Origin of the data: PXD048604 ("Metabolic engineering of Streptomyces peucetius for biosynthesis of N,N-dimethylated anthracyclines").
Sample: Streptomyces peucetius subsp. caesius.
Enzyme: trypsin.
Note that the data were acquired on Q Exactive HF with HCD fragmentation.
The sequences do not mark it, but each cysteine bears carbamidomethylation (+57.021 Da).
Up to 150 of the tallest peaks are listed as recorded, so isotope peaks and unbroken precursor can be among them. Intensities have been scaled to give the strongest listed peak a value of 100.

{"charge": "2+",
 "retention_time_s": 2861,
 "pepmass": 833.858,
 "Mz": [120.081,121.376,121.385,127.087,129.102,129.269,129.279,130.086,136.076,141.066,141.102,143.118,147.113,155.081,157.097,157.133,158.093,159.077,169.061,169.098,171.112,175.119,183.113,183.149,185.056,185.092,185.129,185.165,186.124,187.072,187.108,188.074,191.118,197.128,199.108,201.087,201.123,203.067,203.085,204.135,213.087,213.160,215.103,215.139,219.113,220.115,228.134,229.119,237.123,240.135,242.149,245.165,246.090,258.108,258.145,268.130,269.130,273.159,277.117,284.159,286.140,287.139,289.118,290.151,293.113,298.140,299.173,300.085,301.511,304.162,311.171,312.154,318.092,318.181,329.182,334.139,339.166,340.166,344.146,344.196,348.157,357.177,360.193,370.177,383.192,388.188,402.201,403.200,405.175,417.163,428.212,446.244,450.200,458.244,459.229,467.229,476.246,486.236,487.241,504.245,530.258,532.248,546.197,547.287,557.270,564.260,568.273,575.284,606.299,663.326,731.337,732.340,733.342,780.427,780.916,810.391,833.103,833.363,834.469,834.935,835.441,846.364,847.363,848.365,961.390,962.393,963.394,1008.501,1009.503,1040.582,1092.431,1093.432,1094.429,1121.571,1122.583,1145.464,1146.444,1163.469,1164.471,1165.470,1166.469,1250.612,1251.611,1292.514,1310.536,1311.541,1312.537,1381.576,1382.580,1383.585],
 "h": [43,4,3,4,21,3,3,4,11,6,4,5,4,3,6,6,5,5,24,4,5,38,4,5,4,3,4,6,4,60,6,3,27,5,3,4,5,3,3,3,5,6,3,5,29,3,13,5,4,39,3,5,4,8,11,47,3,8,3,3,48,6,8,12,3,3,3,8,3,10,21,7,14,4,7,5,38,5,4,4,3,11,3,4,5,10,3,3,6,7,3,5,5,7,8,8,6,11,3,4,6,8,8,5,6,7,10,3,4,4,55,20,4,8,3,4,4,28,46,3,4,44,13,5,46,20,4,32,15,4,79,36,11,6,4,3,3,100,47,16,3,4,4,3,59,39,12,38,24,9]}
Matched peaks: 120.081 is imm F, 129.102 is int GV-CO, 136.076 is imm Y, 143.118 is int VA-CO, 157.097 is int GV, 158.093 is y1-NH3, 159.077 is a2, 169.061 is b2-H2O, 171.112 is int VA, 175.119 is y1, 187.072 is b2, 188.074 is b2 iso1, 191.118 is int AF-CO, 203.085 is int AM, 219.113 is int AF, 220.115 is int AF iso1, 228.134 is int GVA, 258.145 is a3, 268.130 is b3-H2O, 269.130 is b3-H2O iso1, 286.140 is b3, 287.139 is y2-NH3, 290.151 is int AFA, 293.113 is int YE, 304.162 is y2, 318.181 is int VAF, 329.182 is a4, 339.166 is b4-H2O, 340.166 is b4-H2O iso1, 357.177 is b4, 450.200 is y3-NH3, 467.229 is y3, 486.236 is b5-H2O, 487.241 is b5-H2O iso1, 504.245 is b5, 547.287 is a6, 557.270 is b6-H2O, 568.273 is y4, 575.284 is b6, 731.337 is y5, 732.340 is y5 iso1, 733.342 is y5 iso2, 846.364 is y6, 847.363 is y6 iso1, 848.365 is y6 iso2, 961.390 is y7, 962.393 is y7 iso1, 963.394 is y7 iso2, 1092.431 is y8, 1093.432 is y8 iso1, 1094.429 is y8 iso2, 1145.464 is y9-H2O, 1146.444 is y9-NH3, 1163.469 is y9, 1164.471 is y9 iso1, 1165.470 is y9 iso2, 1166.469 is y9 iso3, 1310.536 is y10, 1311.541 is y10 iso1, 1312.537 is y10 iso2, 1381.576 is y11, 1382.580 is y11 iso1, 1383.585 is y11 iso2
Best candidate: EGVAFAMDDYTYER (99%)
PTMs: none
Chemical formula: C73H103N17O26S
Monoisotopic mass: 1665.6981 Da
Share of listed intensity explained: 69%
Backbone bonds with an ion: 12 of 13
Source protein: Aldehyde dehydrogenase family protein (OGH68_26820, A0ABY6ICI6)
Location: 459-472
Neutral mass: 1665.701 Da